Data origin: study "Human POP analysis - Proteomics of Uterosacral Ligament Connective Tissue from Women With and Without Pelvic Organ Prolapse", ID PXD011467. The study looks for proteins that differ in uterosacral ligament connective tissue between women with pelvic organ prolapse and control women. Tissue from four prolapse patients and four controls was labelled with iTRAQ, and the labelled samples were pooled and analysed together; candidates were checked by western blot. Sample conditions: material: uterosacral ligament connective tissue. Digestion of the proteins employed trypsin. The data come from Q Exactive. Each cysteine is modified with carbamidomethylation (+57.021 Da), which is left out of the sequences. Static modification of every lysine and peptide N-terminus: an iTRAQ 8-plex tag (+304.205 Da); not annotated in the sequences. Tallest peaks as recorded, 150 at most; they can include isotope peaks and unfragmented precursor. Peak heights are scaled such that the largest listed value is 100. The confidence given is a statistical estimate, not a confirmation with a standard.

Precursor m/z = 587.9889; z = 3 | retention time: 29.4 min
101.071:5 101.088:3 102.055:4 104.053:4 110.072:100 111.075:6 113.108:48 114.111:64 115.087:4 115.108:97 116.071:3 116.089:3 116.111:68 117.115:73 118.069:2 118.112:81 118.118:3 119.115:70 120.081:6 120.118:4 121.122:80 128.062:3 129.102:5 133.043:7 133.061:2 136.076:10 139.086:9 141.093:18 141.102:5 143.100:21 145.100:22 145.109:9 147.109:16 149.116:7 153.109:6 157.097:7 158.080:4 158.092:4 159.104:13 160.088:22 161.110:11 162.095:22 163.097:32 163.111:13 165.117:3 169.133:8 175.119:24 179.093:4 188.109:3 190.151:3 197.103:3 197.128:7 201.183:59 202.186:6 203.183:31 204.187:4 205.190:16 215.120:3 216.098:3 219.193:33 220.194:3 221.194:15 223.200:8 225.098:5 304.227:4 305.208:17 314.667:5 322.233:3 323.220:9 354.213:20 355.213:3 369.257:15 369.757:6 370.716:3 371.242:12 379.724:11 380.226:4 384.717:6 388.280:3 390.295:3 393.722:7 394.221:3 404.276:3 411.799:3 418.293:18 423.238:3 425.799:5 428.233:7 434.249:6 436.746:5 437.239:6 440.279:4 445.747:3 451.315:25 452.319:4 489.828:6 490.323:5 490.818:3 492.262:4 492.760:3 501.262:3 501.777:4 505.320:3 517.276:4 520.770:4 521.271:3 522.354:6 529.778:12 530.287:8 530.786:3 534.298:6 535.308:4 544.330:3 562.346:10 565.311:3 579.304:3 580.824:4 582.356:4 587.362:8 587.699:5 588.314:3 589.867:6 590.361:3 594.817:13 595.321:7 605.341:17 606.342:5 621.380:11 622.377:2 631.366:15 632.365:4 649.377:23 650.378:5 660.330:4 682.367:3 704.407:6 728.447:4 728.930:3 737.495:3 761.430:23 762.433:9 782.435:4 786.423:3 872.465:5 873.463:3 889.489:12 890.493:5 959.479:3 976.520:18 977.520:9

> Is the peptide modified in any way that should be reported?
Negative.

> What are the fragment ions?
immonium Q (101.071), immonium H (110.072), immonium H M+1 (111.075), reporter ion (113.108), reporter ion (114.111), reporter ion (115.108), reporter ion (116.111), reporter ion (117.115), reporter ion (118.112), reporter ion (118.118), reporter ion (119.115), reporter ion (120.118), reporter ion (121.122), immonium Y (136.076), y1-NH3 (158.092), y1 (175.119), y3-NH3 (354.213), y3-NH3 M+1 (355.213), y3 (371.242), b5-H2O²⁺ (384.717), a1 (390.295), b5²⁺ (393.722), b5²⁺ M+1 (394.221), b1 (418.293), b6-H2O²⁺ (428.233), b6²⁺ (437.239), b7-H2O²⁺ (492.262), b7-H2O²⁺ M+1 (492.760), b7²⁺ (501.262), b2 (505.320), y4-NH3 (517.276), b8-H2O²⁺ (520.770), b8-H2O²⁺ M+1 (521.271), b8²⁺ (529.778), y4 (534.298), b3-H2O (544.330), b3 (562.346), b9²⁺ (579.304), y5 (605.341), y5 M+1 (606.342), a4 (621.380), b4-H2O (631.366), b4-H2O M+1 (632.365), b4 (649.377), b4 M+1 (650.378), y6 (704.407), y7 (761.430), y7 M+1 (762.433), b5 (786.423), y8-NH3 (872.465), y8-NH3 M+1 (873.463), y8 (889.489), y8 M+1 (890.493), y9-NH3 (959.479), y9 (976.520), y9 M+1 (977.520)

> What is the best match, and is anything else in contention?
LSGSHSQGVAYPVR (99%)

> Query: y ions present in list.
y1, y3, y4, y5, y6, y7, y8 and y9.